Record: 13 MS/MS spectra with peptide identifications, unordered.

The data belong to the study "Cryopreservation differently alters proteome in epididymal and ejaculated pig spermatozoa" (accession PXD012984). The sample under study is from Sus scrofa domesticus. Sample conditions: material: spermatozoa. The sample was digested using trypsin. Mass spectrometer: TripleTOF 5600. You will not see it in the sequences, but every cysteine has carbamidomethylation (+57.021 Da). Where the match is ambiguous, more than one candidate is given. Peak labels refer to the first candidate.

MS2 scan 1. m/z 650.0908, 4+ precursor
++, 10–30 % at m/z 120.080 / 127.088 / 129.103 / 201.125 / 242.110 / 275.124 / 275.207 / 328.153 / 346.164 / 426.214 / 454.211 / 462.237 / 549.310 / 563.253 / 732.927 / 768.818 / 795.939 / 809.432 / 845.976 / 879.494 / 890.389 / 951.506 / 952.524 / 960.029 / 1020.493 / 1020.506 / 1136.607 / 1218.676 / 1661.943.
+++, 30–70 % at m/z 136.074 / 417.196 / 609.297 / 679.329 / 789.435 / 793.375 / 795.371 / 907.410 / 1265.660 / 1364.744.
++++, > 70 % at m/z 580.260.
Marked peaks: 580.260 b5; 679.329 b6; 789.435 y13++; 907.410 b8; 1364.744 y11; 793.375 b7; 417.196 b4; 136.074 immonium Y; 1265.660 y10; 890.389 b8-NH3; 129.103 y1-H2O; 454.211 b8++; 845.976 y14++; 275.124 b2; 275.207 y2; 879.494 y7; 951.506 y16-NH3++; 960.029 y16++; 328.153 b3-H2O; 346.164 b3; 1020.506 b9
Peptide matches: {"HHAAYVNNLNVVEEKYQEALKK": "near certain"}
Modified residues: none; Residues the ladder does not order: N10-V11, E13-K15, Y16-L20

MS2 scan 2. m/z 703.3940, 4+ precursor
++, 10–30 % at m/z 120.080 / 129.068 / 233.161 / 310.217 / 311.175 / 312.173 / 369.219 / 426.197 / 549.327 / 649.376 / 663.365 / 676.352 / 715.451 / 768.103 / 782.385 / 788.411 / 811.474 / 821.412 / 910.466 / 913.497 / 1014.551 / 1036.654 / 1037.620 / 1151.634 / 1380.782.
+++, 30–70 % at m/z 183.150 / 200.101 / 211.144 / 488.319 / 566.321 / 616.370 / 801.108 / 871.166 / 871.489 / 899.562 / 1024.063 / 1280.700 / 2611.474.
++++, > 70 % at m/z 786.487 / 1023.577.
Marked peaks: 1023.577 y18++; 786.487 y7; 871.166 y24+++; 200.101 b2; 899.562 y8; 183.150 internal PL-CO; 616.370 y5; 1280.700 y11; 211.144 internal PL; 488.319 y4; 566.321 b6; 801.108 y22+++; 2611.474 y24; 1151.634 y10; 715.451 y6; 768.103 y21+++; 311.175 internal PNV; 426.197 internal PNVD; 1014.551 y18-H2O++
Peptide matches: {"AQPLVGAQPNVDKLVEDHLAVQSLIR": "very likely"}
Modified residues: none; Residues the ladder does not order: A1-Q2, P3-L4, A7-Q8, P9-V15, D17-H18, S23-R26

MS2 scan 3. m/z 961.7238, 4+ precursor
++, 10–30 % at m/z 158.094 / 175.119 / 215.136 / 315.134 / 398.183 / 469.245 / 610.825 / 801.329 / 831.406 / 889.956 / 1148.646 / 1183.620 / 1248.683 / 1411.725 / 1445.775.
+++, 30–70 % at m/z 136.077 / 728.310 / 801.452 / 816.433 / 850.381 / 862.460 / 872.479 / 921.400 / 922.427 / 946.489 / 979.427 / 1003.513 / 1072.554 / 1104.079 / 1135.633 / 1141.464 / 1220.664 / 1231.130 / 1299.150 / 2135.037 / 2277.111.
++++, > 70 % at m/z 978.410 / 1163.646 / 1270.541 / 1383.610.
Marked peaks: 1383.610 y12; 1163.646 b11; 1270.541 y11; 921.400 y8; 850.381 y7; 1220.664 b12; 136.077 immonium Y; 946.489 b19++; 1231.130 b25++; 2277.111 b23; 816.433 b17++; 1003.513 b20++; 2135.037 b21; 889.956 b18++; 1445.775 b15; 175.119 y1; 469.245 b9++; 158.094 y1-NH3
Peptide matches: {"STDRVLGAHIIGPGAGEM(+15.99)INEAALALEYGASCEDIAR": "very likely"}
Modified residues: oxidation on M18; Residues the ladder does not order: S1-H9, P13-A15, G16-E17, L24-A25, E27-G29, S31-A36

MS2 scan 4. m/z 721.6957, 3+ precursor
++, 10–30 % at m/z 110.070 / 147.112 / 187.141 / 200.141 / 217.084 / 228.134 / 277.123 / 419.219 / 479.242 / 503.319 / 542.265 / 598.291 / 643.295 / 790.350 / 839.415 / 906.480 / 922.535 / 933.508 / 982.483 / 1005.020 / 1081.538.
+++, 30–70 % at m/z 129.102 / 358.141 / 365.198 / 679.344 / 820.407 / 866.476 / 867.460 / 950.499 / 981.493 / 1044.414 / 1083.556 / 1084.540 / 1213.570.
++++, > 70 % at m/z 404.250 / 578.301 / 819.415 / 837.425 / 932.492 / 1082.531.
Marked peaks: 1082.531 y10; 819.415 b8-H2O; 932.492 b9-H2O; 837.425 b8; 578.301 b5; 404.250 y4; 866.476 y8; 950.499 b9; 365.198 b3; 820.407 b8-NH3; 981.493 y9; 1213.570 y11; 129.102 y1-H2O; 679.344 b6; 503.319 y5; 110.070 immonium H; 217.084 internal TD; 419.219 b8++; 479.242 b4; 598.291 y11-H2O++; 1081.538 b10; 147.112 y1; 200.141 a2; 228.134 b2
Peptide matches: {"NLHNVTGTLMTDTDFVSAVK": "near certain"}
Modified residues: none; Residues the ladder does not order: N1-L2, G7-T8, T13-F15, S17-V19

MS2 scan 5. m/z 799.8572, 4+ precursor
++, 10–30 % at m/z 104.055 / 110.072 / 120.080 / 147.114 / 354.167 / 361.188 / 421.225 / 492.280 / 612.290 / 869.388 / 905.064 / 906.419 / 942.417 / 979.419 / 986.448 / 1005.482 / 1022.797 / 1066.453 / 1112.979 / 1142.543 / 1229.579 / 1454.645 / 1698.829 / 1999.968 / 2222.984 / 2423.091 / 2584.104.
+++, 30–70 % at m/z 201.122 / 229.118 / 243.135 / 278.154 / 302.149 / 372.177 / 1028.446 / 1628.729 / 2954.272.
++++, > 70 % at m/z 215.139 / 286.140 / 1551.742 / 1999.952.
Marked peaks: 215.139 a2; 243.135 b2; 1628.729 y13; 229.118 internal LD; 278.154 y2; 372.177 b3; 2954.272 y24; 1028.446 y25+++; 2222.984 y18; 986.448 y16++; 492.280 y4; 147.114 y1; 110.072 immonium H; 942.417 y23+++; 1112.979 b18-NH3++; 354.167 b3-H2O; 1066.453 y9-NH3; 104.055 immonium M; 2423.091 y20
Peptide matches: {"IEELECTVHNLDDERMEQMSNMTLMK": "very likely"}
Modified residues: only the fixed ones; Source protein: Testis specific 10 (TSGA10, A0A8D1HWX1); Position in protein: 338-363; Residues the ladder does not order: L4-C6, T7-V8, H9-N10, L11-D13, E14-M22, T23-L24

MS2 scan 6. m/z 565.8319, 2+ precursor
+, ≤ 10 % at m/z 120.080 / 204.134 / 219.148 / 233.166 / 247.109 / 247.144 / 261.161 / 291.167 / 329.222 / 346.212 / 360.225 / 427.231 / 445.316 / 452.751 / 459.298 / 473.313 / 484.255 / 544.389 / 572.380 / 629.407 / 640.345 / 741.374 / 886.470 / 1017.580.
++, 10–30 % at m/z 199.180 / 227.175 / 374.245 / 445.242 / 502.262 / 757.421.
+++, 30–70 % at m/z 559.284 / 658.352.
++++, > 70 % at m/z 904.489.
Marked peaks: 904.489 y10; 658.352 y8; 559.284 y7; 757.421 y9; 199.180 a2; 227.175 b2; 374.245 b3; 502.262 y6; 445.242 y5; 473.313 b4; 219.148 internal FV-CO; 1017.580 y11; 247.144 internal FV; 452.751 y10++; 572.380 b5; 120.080 immonium F; 459.298 internal IFVV; 445.316 a4; 261.161 internal IF; 427.231 y5-H2O; 640.345 y8-H2O; 629.407 b6; 346.212 internal FVV; 233.166 internal IF-CO; 291.167 y3; 484.255 y6-H2O; 544.389 a5; 886.470 y10-H2O; 204.134 y2
Peptide matches: {"IIFVVGGPGSGK": "near certain"}
Modified residues: none; Residues the ladder does not order: P8-G9, G11-K12

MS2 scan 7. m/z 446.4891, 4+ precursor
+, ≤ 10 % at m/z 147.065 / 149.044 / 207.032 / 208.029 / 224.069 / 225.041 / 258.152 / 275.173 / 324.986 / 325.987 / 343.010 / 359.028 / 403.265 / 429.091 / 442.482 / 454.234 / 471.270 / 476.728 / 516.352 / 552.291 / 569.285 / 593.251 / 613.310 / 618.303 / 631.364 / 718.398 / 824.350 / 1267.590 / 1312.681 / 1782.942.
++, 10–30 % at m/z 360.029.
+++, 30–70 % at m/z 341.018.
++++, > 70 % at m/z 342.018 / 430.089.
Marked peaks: 1782.942 prec; 516.352 y4; 1267.590 b11; 403.265 y3; 1312.681 y11; 476.728 b8++; 454.234 b4-NH3; 552.291 y14+++; 275.173 y2; 718.398 y6
Peptide matches: {"KLNDTHNELSDIKQK": "very likely"}
Modified residues: none; Source protein: Testis specific 10 (TSGA10, A0A8D1HWX1); Position in protein: 568-582; Residues the ladder does not order: L2-D4, T5-E8, S10-D11, Q14-K15

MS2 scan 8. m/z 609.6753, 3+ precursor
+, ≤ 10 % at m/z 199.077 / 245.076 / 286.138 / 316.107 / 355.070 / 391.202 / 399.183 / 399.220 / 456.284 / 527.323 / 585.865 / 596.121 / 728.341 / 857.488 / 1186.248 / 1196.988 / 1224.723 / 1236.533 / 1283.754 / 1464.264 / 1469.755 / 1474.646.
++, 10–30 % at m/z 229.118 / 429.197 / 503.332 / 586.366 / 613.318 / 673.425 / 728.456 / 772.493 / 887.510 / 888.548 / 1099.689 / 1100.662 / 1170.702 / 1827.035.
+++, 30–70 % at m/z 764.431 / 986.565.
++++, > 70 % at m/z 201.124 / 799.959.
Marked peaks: 799.959 y15++; 201.124 a2; 764.431 y14++; 772.493 y7; 1170.702 y11; 1099.689 y10; 229.118 b2; 887.510 y8; 429.197 internal LADE; 673.425 y6; 245.076 internal DE; 286.138 internal DVA; 456.284 internal VDKL; 585.865 y11++; 728.341 b7
Peptide matches: {"DLADELALVDVAVDKLK": "very likely"}
Modified residues: none; Source protein: L-lactate dehydrogenase C chain (LDHC, Q9TSX5); Position in protein: 43-59; Residues the ladder does not order: D1-L2, D4-L6, L8-V9, A12-K17

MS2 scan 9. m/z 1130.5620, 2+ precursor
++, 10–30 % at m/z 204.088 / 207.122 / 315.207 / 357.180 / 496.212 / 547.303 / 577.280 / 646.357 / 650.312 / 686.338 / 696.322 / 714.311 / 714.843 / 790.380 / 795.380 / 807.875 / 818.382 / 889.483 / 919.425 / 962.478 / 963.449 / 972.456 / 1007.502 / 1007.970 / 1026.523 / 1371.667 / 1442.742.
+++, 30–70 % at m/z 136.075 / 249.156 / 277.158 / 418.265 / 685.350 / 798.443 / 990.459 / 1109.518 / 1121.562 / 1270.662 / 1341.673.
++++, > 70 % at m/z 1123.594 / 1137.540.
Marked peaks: 1123.594 y10; 1137.540 b10; 990.459 b9; 1270.662 y11; 1341.673 y12; 249.156 a2; 1121.562 prec-H2O++; 418.265 y4; 277.158 b2; 136.075 immonium Y; 686.338 b12++; 972.456 b17++; 1007.970 b18++; 818.382 b7; 919.425 b8; 962.478 a9; 1026.523 y9; 1442.742 y13; 889.483 y8; 807.875 b14++; 963.449 b17-H2O++; 1371.667 b12; 547.303 y5; 714.843 b13++
Peptide matches: {"IYFAGEHTAFPHGWVETAVK": "near certain"}
Modified residues: none; Source protein: Amine oxidase (IL4I1, A0A8D0TQD1); Position in protein: 490-509; Residues the ladder does not order: I1-Y2, F3-H7, V19-K20

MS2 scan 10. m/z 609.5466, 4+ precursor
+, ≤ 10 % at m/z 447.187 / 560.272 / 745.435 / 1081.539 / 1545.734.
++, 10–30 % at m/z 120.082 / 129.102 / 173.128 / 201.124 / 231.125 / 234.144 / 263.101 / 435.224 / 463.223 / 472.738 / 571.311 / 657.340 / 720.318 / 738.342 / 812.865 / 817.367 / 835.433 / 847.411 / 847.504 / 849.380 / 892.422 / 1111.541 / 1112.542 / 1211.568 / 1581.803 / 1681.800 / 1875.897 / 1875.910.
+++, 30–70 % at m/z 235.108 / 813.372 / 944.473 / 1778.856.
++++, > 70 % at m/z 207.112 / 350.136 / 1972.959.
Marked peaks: 350.136 b3; 1972.959 y17; 207.112 a2; 944.473 y8; 1778.856 y15; 235.108 b2; 201.124 internal SI; 1875.897 y16; 1681.800 y14; 173.128 internal SI-CO; 120.082 immonium F; 472.738 y8++; 435.224 a4; 463.223 b4; 234.144 y2; 847.411 y7; 129.102 y1-H2O; 263.101 internal FD; 1081.539 y9; 560.272 b5
Peptide matches: {"SFDIPPPPMDEKHPYYSSISK": "near certain"}
Modified residues: none; Residues the ladder does not order: S1-F2, P8-K12, Y15-I19, S20-K21

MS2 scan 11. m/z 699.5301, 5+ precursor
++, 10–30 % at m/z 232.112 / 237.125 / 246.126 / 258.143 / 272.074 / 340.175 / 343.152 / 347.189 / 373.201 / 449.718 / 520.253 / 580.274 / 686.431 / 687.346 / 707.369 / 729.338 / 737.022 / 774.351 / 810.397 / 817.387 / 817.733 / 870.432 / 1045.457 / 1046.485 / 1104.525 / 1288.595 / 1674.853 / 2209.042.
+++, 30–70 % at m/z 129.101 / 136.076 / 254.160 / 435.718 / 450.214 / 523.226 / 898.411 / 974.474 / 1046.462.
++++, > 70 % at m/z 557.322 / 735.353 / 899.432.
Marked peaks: 735.353 b7; 557.322 y5; 254.160 b2; 898.411 b8; 523.226 b9++; 136.076 immonium Y; 974.474 y17++; 129.101 y1-H2O; 1045.457 b9; 449.718 b8++; 520.253 b4; 347.189 y3; 1674.853 y15; 258.143 y2-H2O
Peptide matches: {"RPHETGGYM(+15.99)LECVCLGNGKGEWTCKPIAEK": "very likely"}
Modified residues: oxidation on M9; Residues the ladder does not order: R1-P2, H3-E4, T5-G7, L10-V13, C14-L15, G16-K25, P26-I27, A28-K30

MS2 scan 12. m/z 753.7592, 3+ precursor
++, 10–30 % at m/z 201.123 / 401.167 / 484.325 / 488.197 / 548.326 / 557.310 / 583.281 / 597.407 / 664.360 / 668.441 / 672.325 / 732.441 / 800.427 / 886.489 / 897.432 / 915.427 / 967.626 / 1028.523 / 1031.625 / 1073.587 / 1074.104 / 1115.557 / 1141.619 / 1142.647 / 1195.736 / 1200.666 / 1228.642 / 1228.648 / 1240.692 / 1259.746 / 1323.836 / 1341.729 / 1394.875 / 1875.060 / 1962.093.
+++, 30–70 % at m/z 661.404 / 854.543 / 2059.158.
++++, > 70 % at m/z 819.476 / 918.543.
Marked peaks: 819.476 y7; 918.543 y8; 2059.158 y19; 854.543 y8-CH4SO; 661.404 y5; 732.441 y6; 1031.625 y9; 1259.746 y11; 668.441 y6-CH4SO; 1228.642 b12; 967.626 y9-CH4SO; 401.167 internal PSTD; 1115.557 b11; 597.407 y5-CH4SO; 1195.736 y11-CH4SO; 548.326 y4; 484.325 y4-CH4SO; 201.123 b2; 1323.836 y12-CH4SO; 1962.093 y18; 1394.875 y13-CH4SO; 1073.587 y20++; 488.197 internal PSTDS; 1875.060 y17; 1341.729 b13
Peptide matches: {"ISPSTDSLAKDLIVSALM(+15.99)LIR": "near certain"}
Modified residues: oxidation on M18; Source protein: A-kinase anchoring protein 4 (AKAP4, A0A286ZWH7); Position in protein: 540-560; Residues the ladder does not order: T5-K10, M18-R21

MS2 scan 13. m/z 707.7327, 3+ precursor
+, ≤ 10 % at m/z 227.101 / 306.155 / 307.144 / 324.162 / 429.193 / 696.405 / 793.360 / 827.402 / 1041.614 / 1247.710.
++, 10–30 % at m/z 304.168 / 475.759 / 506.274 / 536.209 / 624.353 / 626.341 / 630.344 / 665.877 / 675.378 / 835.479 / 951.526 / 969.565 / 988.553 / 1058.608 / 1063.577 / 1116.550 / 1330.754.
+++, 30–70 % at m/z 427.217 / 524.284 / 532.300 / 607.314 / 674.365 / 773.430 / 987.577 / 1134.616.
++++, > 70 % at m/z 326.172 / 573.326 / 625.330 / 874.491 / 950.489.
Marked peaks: 874.491 y8; 950.489 b9; 625.330 b6; 573.326 y5; 326.172 internal PLD; 674.365 y6; 987.577 y9; 773.430 y7; 1134.616 b11; 532.300 b10++; 607.314 b6-H2O; 524.284 b5; 427.217 internal TPLD; 1058.608 y10; 665.877 b13-H2O++; 1330.754 b13-H2O; 475.759 b9++; 506.274 b5-H2O; 969.565 y9-H2O; 1063.577 b10; 304.168 b6-H2O++; 624.353 b12++; 835.479 b8; 227.101 internal PE; 306.155 b3-H2O; 324.162 b3; 1247.710 b12
Peptide matches: {"HSVTVTPLDLALTVTPEVTK": "near certain"}
Modified residues: none; Residues the ladder does not order: H1-V3, T4-V5, P7-L8, P16-K20